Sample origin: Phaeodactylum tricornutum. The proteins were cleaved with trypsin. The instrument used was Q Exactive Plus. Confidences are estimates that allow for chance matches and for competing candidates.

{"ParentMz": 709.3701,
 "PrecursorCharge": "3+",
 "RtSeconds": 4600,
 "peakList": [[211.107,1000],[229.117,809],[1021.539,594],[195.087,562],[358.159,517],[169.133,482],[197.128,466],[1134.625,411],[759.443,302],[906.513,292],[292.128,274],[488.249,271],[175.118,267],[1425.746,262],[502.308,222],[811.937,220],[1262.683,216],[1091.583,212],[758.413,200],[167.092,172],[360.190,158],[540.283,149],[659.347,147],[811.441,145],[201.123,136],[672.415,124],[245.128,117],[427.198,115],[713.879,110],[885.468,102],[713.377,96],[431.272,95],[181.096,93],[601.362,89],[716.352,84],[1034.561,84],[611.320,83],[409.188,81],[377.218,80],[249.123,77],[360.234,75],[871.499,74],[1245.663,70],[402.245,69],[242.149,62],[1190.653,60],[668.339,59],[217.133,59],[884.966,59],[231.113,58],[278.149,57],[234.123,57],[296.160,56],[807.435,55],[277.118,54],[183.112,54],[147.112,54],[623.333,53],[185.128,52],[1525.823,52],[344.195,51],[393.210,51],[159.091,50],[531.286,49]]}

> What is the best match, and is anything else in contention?
[+42.0106]-SVEFPVYQIDFSAVAAGKR
Confidence: almost certain, 99%

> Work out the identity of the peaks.
internal PV-CO = 169.133, y1 = 175.118, internal PV = 197.128, a2 = 201.123, b2-H2O = 211.107, internal FP-CO = 217.133, b2 = 229.117, internal QI = 242.149, internal FP = 245.128, internal EF-CO = 249.123, internal EF = 277.118, internal YQ = 292.128, internal FPV = 344.195, b3 = 358.159, internal PVY = 360.190, y3 = 360.234, y4 = 431.272, internal PVYQ = 488.249, y5 = 502.308, y12-NH3²⁺ = 623.333, y7 = 672.415, y13²⁺ = 713.377, y13²⁺ M+1 = 713.879, y8 = 759.443, y15²⁺ = 811.441, y15²⁺ M+1 = 811.937, y16²⁺ = 884.966, y16²⁺ M+1 = 885.468, y9 = 906.513, y10 = 1021.539, y11 = 1134.625, y12-NH3 = 1245.663, y12 = 1262.683, y13 = 1425.746

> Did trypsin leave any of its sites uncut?
1 in total, after K18.

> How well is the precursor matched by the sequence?
m/z (calc) = 709.3687; error = +1.9 ppm.